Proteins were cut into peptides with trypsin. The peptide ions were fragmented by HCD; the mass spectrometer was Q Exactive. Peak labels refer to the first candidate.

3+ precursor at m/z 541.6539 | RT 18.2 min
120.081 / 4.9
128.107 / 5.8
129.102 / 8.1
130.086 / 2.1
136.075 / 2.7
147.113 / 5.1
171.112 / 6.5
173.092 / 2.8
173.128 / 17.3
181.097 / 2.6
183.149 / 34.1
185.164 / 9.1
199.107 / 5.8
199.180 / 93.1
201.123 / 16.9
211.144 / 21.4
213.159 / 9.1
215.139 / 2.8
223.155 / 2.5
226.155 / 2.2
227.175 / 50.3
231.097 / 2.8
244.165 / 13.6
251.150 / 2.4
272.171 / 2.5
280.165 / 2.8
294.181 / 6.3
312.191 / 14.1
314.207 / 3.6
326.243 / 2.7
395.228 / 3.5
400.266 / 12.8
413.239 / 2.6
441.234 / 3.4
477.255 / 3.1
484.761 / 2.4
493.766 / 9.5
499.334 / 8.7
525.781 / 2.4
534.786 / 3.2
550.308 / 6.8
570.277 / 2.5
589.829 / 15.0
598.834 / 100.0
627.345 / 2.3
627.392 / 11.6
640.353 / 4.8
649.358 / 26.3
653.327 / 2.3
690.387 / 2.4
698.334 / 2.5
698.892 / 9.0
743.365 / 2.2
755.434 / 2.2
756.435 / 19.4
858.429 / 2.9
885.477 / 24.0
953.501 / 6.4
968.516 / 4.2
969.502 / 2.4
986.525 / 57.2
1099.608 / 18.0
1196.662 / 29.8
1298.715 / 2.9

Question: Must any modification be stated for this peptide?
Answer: No modifications to list.

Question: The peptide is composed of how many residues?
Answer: It contains 14 residues.

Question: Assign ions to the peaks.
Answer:
y1 147.113
y2 244.165
y3 400.266
y4 499.334
y5 627.392
y6 756.435
y7 885.477
y8 986.525
y8^2+ 493.766
y9 1099.608
y9^2+ 550.308
y10 1196.662
y10^2+ 598.834
y11^2+ 649.358
y12^2+ 698.892
y13^2+ 755.434
b2 227.175
b3 326.243
y1-18 129.102
y1-17 130.086
y2-18 226.155
y8-18 968.516
y8-17 969.502
y8-18^2+ 484.761
y10-18^2+ 589.829
y11-18^2+ 640.353
a2 199.180
internal TP-28 171.112
internal VT-28 173.128
internal TP-18 181.097
internal PL-28 183.149
internal LV-28 185.164
internal TP 199.107
internal VT 201.123
internal PL 211.144
internal LV 213.159
internal LT 215.139
internal TE 231.097
internal TPL-18 294.181
internal TPL 312.191
internal LVT 314.207
internal TPLT 413.239
internal PLTE 441.234
internal PLTEE 570.277
internal PLTEEQ 698.334

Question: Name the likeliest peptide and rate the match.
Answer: LLVTPLTEEQVRPK
Assignment confidence: almost certain
Also possible: n/a

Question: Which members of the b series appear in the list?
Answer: b2 and b3.

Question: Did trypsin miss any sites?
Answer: It has none.

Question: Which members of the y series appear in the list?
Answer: y1, y2, y3, y4, y5, y6, y7, y8, y9, y10, y11, y12 and y13.

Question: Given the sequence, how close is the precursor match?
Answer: The error is -0.3 ppm, given a calculated m/z of 541.6540.